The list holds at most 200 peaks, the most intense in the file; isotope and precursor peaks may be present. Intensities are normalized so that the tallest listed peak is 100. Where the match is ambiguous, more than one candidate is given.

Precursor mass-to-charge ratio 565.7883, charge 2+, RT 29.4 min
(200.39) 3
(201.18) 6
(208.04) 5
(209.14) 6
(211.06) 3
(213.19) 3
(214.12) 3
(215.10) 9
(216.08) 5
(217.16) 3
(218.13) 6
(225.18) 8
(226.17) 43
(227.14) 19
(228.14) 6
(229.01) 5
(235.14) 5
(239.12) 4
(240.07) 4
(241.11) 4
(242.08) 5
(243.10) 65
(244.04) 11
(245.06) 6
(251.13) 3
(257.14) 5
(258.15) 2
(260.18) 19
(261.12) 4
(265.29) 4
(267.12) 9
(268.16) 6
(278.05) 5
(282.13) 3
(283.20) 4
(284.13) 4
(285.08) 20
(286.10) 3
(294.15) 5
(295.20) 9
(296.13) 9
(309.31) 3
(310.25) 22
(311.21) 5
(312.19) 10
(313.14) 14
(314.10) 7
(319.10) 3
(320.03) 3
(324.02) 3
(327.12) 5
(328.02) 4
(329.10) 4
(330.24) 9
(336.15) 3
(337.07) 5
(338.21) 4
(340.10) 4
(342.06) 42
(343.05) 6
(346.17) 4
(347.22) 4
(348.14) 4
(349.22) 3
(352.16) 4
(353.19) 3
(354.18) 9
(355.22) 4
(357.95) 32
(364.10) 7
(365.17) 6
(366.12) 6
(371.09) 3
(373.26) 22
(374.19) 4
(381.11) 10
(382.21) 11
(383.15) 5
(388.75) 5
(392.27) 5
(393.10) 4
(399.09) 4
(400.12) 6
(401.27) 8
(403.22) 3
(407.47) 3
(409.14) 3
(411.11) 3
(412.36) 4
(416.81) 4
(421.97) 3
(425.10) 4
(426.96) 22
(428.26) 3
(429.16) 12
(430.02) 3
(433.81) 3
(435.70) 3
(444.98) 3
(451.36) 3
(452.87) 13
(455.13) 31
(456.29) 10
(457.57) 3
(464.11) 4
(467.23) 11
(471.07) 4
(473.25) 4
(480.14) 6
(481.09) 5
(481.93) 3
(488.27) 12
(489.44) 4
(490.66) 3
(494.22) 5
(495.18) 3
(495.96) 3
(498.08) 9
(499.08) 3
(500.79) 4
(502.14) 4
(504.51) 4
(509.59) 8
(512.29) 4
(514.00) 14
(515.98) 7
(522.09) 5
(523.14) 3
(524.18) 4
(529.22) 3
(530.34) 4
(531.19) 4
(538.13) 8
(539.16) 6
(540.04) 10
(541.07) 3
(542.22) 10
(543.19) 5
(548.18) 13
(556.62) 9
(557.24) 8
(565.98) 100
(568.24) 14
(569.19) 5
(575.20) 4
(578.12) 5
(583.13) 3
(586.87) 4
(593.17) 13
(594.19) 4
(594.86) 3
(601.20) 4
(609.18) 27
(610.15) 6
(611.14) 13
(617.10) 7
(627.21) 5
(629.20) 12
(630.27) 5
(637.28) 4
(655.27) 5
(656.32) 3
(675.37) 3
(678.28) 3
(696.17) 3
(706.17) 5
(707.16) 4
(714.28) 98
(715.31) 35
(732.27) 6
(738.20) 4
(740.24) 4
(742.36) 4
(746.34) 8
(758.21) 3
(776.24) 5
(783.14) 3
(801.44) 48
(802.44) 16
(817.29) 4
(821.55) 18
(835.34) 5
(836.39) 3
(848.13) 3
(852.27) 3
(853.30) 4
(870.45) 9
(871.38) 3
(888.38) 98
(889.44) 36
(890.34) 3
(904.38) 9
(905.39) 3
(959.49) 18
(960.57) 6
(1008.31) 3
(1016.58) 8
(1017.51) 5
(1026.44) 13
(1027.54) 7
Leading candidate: NGASSPEDIIK (confidence 99%)
Precursor error: +0.5 ppm
Explained intensity: 34%
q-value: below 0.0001
Source protein: Protein DegV (degV, P32436)
Protein positions: 136-146
Annotated peaks: 260.18 y2+ +IK, 373.26 y3+ +I, 488.27 y4+ +D, 714.28 y6+ +PE, 357.95 y6++, 801.44 y7+ +S, 401.27 y7++, 888.38 y8+ +S, 959.49 y9+ +A, 1016.58 y10+ +G, 243.10 b3+ +NGA, 330.24 b4+ +S, 870.45 y8-H2O+, 225.18 b3-H2O+, 312.19 b4-H2O+, 313.14 b4-NH3+, 400.12 b5-NH3+, 740.24 b8-H2O+, 215.10 a3+, 374.19 y3+ isotope, 489.44 y4+ isotope, 715.31 y6+ isotope, 802.44 y7+ isotope, 889.44 y8+ isotope, 960.57 y9+ isotope, 1017.51 y10+ isotope

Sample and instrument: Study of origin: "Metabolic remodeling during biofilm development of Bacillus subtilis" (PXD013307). Material from Bacillus subtilis subsp. subtilis NCIB 3610 = ATCC 6051 = DSM 10 was analysed. Sample details: strain: NCIB 3610; material: pellicle biofilm cells; time: 32 h. Digested with trypsin. Fragmentation mode: HCD. Fragment tolerance: 0.5 m/z.